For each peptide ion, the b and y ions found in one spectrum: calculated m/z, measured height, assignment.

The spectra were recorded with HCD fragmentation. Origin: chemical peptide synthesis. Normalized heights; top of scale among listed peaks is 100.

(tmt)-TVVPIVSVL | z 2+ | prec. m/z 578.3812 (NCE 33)
132.10 3 = y1
231.17 8 = y2
430.29 6 = b2
529.35 100 = b3
530.35 16 = y5
739.49 66 = b5
838.56 14 = b6
925.59 16 = b7

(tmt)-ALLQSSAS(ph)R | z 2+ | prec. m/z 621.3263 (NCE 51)
175.12 24 = y1
301.21 100 = b1
414.29 90 = b2
471.23 2 = y8++
527.38 43 = b3
655.43 15 = b4
742.47 3 = b5

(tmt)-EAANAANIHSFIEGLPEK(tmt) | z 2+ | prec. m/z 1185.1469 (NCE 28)
376.28 22 = y1
430.25 7 = b2
501.29 5 = b3
602.37 100 = y3
615.33 9 = b4
686.37 19 = b5
757.40 17 = b6
772.48 35 = y5
871.45 18 = b7
884.46 9 = b15++
901.52 16 = y6
984.53 43 = b8
1006.04 19 = y17++
1014.60 12 = y7
1121.59 20 = b9
1161.67 14 = y8
1248.70 17 = y9
1355.69 8 = b11
1385.76 37 = y10
1468.77 12 = b12
1597.82 11 = b13
1767.92 22 = b15

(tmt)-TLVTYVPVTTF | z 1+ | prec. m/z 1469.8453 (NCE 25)
331.22 1 = b1
444.30 3 = b2
543.37 9 = b3
564.30 6 = y5
644.42 8 = b4
663.37 2 = y6
807.48 30 = b5
906.55 100 = b6
1003.60 1 = b7
1102.67 7 = b8
1203.72 4 = b9
1304.77 2 = b10

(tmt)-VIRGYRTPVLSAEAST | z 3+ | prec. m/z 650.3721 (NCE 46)
120.07 100 = y1
207.10 40 = y2
299.72 8 = b3++
329.24 41 = b1
442.32 16 = b2
487.81 10 = b6++
586.86 13 = b8++
636.39 24 = b9++
692.93 16 = b10++
736.45 31 = b11++
771.97 11 = b12++
818.51 7 = b5
836.49 19 = b13++

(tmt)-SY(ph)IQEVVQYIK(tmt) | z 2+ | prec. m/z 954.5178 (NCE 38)
317.20 26 = b1
376.28 100 = y1
489.36 41 = y2
560.23 23 = b2
652.42 37 = y3
673.32 23 = b3
780.48 32 = y4
801.37 23 = b4
879.55 27 = y5
930.42 43 = b5
978.62 13 = y6
1029.49 34 = b6
1107.66 8 = y7
1128.55 22 = b7
1235.72 8 = y8
1256.61 13 = b8
1348.80 3 = y9
1419.68 6 = b9
1532.76 4 = b10

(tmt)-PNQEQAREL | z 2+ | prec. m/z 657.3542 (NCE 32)
261.14 12 = y2
441.27 17 = b2
488.28 14 = y4
527.29 100 = b7++
569.32 29 = b3
591.81 85 = b8++
616.34 49 = y5
698.37 69 = b4
826.43 46 = b5
897.46 25 = b6
987.49 18 = y8

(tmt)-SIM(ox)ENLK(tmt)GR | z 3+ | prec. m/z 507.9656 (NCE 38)
175.12 50 = y1
232.14 11 = y2
295.20 6 = y3++
317.20 33 = b1
351.74 17 = y4++
408.77 100 = y5++
430.29 50 = b2
473.29 28 = y6++
577.32 11 = b3
645.88 6 = b7++
674.39 11 = b8++
706.36 6 = b4

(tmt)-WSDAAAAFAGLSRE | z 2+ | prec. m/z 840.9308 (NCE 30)
304.16 4 = y2
391.19 5 = y3
416.25 42 = b1
503.28 13 = b2
504.28 3 = y4
561.30 11 = y5
589.79 2 = y12++
618.31 100 = b3
632.34 7 = y6
689.35 15 = b4
760.38 19 = b5
767.40 34 = b13++
779.40 10 = y7
831.42 22 = b6
850.44 14 = y8
902.46 24 = b7
921.48 13 = y9
992.52 13 = y10
1049.53 11 = b8
1063.55 63 = y11
1120.56 7 = b9
1177.58 7 = b10
1178.58 10 = y12
1265.61 24 = y13
1290.67 3 = b11
1377.70 1 = b12

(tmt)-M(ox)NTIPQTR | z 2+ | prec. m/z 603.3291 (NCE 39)
175.12 100 = y1
276.17 18 = y2
377.21 12 = b1
491.25 6 = b2
501.28 88 = y4
592.30 41 = b3
614.36 47 = y5
705.38 47 = b4
715.41 18 = y6
829.45 59 = y7